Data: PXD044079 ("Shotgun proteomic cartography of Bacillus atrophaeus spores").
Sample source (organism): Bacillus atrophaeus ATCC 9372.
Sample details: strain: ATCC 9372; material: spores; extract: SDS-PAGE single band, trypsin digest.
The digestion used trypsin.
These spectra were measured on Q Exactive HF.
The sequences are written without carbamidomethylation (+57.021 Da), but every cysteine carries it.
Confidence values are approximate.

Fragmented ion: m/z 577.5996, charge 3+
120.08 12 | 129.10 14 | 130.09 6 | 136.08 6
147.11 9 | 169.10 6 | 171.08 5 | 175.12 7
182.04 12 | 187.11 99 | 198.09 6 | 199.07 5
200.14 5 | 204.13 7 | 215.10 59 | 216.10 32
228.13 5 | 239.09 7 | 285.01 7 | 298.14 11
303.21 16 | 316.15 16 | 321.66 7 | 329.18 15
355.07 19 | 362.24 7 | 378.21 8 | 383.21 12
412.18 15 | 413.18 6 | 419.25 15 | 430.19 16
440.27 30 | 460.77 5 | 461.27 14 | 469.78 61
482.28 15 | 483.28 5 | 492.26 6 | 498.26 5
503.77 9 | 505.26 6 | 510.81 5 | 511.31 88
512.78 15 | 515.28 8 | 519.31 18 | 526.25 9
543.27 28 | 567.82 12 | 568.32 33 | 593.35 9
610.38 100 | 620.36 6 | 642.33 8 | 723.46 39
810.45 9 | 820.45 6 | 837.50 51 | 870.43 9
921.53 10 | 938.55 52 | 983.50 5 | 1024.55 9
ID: DM(ox)QDELLDLHDSVGK
ID confidence: 90%
Modified residues: oxidation on M2
Elemental formula: C71H115N19O29S
Monoisotopic mass: 1729.7829 Da
Cleavages seen: 7 of 14
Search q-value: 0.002
From protein: Quaternary amine transport ATP-binding protein (BATR1942_20135, A0ABM5M468)
Protein positions: 207-221
Observed mass: 1729.777 Da
Identified fragments: 147.11 y1; 204.13 y2; 505.26 y5; 642.33 y6; 321.66 y6^2; 378.21 y7^2; 870.43 y8; 983.50 y9; 492.26 y9^2; 129.10 y1-H2O; 130.09 y1-NH3; 187.11 y2-NH3; 199.07 b2-CH4SO